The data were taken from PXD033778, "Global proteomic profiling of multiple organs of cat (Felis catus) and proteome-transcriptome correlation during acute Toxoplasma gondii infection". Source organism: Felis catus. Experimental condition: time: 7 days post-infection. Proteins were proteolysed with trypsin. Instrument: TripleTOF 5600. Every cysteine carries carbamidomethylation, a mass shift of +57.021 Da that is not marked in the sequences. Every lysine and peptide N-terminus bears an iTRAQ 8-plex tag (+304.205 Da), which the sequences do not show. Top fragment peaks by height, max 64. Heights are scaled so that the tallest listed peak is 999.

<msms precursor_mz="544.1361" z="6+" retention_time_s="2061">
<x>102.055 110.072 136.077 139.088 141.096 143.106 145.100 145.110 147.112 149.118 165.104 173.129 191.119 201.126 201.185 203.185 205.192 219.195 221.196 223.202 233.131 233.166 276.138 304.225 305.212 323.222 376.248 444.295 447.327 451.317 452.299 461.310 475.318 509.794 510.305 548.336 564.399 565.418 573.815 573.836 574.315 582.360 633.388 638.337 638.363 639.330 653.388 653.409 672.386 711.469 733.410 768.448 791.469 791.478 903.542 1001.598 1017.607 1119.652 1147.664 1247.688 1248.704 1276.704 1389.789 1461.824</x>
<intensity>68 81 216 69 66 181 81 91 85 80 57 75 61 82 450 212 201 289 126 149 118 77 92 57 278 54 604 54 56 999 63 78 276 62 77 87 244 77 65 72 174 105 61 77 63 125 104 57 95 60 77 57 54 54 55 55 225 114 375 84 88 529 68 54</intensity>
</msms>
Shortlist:
1. AVTGYKDPYTGEQISLFQAMK, 90%
Elemental formula: C127[13C]21H235N34[15N]3O42S; Mass error: +0.1 ppm; Explained intensity: 32%; Bond coverage: 7 of 20; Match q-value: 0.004; From protein: Plectin (PYGM, A0ABI7VTX6); Protein's organism: Felis catus; Neutral mass: 3258.773 Da; Residues the ladder does not order: T3-G4, Y5-D7, P8-Q18
Fragment ions: {"immonium E": 102.055, "immonium Y": 136.077, "cleaved tag": 305.212, "b1": 376.248, "a2": 447.327, "y1": 451.317, "b2": 475.318, "y2": 582.360, "b4": 633.388, "y3": 653.388, "b7²⁺": 672.386}